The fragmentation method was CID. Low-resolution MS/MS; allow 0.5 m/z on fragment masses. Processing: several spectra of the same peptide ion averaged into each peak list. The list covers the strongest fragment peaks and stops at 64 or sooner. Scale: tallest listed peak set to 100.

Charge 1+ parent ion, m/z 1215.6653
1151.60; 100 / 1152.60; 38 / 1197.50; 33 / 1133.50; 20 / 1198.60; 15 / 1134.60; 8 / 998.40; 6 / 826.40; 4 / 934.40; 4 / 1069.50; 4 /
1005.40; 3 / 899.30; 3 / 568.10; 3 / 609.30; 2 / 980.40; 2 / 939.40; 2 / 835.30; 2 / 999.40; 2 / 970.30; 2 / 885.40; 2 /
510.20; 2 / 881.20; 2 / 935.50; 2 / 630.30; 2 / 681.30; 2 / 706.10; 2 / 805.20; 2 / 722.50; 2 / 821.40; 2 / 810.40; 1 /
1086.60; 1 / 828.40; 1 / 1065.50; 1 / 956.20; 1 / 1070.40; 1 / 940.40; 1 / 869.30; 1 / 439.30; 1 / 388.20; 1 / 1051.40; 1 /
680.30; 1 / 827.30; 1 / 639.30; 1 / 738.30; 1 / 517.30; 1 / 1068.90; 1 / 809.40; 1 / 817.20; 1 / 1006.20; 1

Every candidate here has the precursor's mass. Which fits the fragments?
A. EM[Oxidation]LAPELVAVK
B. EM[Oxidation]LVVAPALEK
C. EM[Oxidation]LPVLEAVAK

Candidate C: EM[Oxidation]LPVLEAVAK. Count the b and y ions that match: 6 for A, 6 for B and 10 for C.

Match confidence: confident
Ion assignments: 1197.50 precursor-H2O | 998.40 b9 | 826.40 y8 | 899.30 b8 | 568.10 b5-H2O | 999.40 b9 iso1 | 827.30 y8 iso1